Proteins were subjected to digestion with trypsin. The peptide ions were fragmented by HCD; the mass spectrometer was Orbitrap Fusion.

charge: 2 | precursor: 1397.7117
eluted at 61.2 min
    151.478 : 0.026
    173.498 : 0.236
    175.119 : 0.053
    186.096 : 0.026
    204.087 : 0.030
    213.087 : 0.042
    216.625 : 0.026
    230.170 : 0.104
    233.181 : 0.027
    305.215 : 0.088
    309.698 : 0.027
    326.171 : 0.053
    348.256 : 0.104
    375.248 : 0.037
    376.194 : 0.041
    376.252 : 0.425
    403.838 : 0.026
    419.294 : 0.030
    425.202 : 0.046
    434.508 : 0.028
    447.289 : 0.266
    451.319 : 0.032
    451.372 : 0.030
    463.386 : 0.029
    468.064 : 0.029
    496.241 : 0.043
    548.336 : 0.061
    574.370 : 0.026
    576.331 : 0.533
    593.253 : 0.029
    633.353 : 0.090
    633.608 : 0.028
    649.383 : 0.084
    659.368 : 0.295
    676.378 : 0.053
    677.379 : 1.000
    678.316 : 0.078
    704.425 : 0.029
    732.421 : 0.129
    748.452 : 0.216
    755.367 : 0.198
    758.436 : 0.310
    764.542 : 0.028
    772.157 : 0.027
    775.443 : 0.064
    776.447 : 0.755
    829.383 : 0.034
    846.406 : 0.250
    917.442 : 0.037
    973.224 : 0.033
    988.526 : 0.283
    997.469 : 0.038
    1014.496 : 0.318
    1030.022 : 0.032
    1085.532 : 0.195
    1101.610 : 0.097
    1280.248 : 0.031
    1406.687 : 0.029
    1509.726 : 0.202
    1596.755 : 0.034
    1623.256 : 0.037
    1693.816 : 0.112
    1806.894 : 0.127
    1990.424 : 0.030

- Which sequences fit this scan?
  [TMTpro]-AAETVPDLPSPPTEAPAPASNTSNR [99%]

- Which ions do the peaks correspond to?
  677.379 → b4+
776.447 → b5+
576.331 → b3+
376.252 → b1+
1014.496 → y10+
758.436 → b5-H2O+
659.368 → b4-H2O+
988.526 → b7+
447.289 → b2+
846.406 → y8+
748.452 → a5+
1509.726 → y15+
755.367 → y15++
1085.532 → y11+
1806.894 → y18+
1693.816 → y17+
348.256 → a1+
1101.610 → b8+
305.215 → whole tag
649.383 → a4+
678.316 → y6+
548.336 → a3+
175.119 → y1+
326.171 → internal PDL
425.202 → internal PPTE
496.241 → internal PPTEA
213.087 → internal PD
376.194 → y3+
997.469 → y10-NH3+
917.442 → y9+
829.383 → y8-NH3+
1596.755 → y16+
419.294 → a2+

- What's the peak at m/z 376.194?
  Assignment for m/z 376.194: y3+, i.e. the last 3 residues (SNR), charge 1+.

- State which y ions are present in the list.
  y1, y3, y6, y8, y9, y10, y11, y15, y16, y17 and y18.